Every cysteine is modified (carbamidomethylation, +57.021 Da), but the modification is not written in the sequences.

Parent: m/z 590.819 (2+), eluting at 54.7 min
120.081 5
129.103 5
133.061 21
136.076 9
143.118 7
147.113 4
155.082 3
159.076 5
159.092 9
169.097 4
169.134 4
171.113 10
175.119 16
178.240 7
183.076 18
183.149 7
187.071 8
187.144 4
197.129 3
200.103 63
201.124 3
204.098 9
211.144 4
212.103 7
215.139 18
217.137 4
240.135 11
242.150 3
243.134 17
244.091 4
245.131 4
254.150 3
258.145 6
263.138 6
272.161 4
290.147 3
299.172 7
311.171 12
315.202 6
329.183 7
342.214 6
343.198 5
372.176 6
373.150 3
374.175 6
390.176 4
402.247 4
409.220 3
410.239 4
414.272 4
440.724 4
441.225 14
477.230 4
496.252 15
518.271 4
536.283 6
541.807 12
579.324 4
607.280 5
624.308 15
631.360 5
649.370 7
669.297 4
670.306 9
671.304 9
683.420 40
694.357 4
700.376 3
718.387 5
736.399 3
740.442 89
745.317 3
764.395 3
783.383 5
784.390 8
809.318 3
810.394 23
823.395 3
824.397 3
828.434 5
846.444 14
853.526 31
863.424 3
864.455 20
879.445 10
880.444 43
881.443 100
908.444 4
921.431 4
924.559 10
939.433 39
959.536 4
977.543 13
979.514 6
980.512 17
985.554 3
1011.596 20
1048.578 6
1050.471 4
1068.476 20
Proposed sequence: EGLVHISQLAN - 90%
Molecular formula: C51H85N15O17
Matched intensity: 13%
Backbone bonds with an ion: 7 of 10
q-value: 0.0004
Observed mass: 1179.623 Da
Specificity: one end was not made by the enzyme
Marked peaks:
133.061 y1
159.076 a2
187.071 b2
204.098 y2
272.161 a3
299.172 y3-18
518.271 b5-18
536.283 b5
631.360 b6-18
649.370 b6
718.387 b7-18
736.399 b7
846.444 b8-18
864.455 b8
959.536 b9-18
977.543 b9
1048.578 b10

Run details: Origin (species): Moorella thermoacetica ATCC 39073. The proteins underwent trypsin digestion. Instrument: Orbitrap Fusion Lumos, HCD.